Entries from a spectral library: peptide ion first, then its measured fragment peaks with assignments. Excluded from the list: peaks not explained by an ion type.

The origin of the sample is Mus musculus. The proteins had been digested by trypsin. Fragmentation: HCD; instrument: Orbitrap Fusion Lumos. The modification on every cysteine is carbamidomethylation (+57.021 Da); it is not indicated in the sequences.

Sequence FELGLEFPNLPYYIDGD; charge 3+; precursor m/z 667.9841
m/z:173.05; int:45.6; annotation:y2-H2O
m/z:191.07; int:88.5; annotation:y2
m/z:212.10; int:46.4; annotation:int PN
m/z:229.12; int:15.5; annotation:int ID
m/z:233.13; int:74.6; annotation:int PY-CO
m/z:249.12; int:42.4; annotation:a2
m/z:249.16; int:33.0; annotation:int YI-CO
m/z:261.12; int:96.5; annotation:int PY
m/z:277.12; int:65.6; annotation:b2
m/z:277.15; int:11.8; annotation:int YI
m/z:288.08; int:39.6; annotation:y3-H2O
m/z:299.14; int:11.0; annotation:int YY-CO
m/z:300.15; int:15.5; annotation:int ELG
m/z:306.09; int:38.4; annotation:y3
m/z:325.19; int:46.6; annotation:int PNL
m/z:327.13; int:8.6; annotation:int YY
m/z:359.17; int:14.7; annotation:int FPN
m/z:390.20; int:18.0; annotation:b3
m/z:392.18; int:13.3; annotation:int YID
m/z:401.17; int:20.4; annotation:y4-H2O
m/z:413.24; int:14.6; annotation:int ELGL
m/z:419.18; int:9.0; annotation:y4
m/z:424.18; int:100.0; annotation:int PYY
m/z:447.22; int:30.2; annotation:b4
m/z:472.25; int:16.2; annotation:int FPNL
m/z:532.31; int:20.4; annotation:a5
m/z:537.27; int:26.1; annotation:int LPYY
m/z:560.31; int:24.4; annotation:b5
m/z:585.30; int:20.6; annotation:int PNLPY
m/z:652.29; int:40.4; annotation:int PYYID
m/z:661.35; int:10.1; annotation:a6
m/z:671.34; int:12.8; annotation:b6-H2O
m/z:689.35; int:44.8; annotation:b6
m/z:748.36; int:27.9; annotation:int PNLPYY
m/z:808.42; int:11.9; annotation:a7
m/z:824.34; int:13.0; annotation:y7-H2O
m/z:836.41; int:40.4; annotation:b7
m/z:842.35; int:20.5; annotation:y7
m/z:1030.49; int:9.1; annotation:b9-NH3
m/z:1047.51; int:46.9; annotation:b9
m/z:1143.57; int:16.7; annotation:b10-NH3
m/z:1160.59; int:64.6; annotation:b10
m/z:1420.70; int:11.3; annotation:b12
m/z:1421.71; int:11.9; annotation:b12 isotope
ID confidence: 99%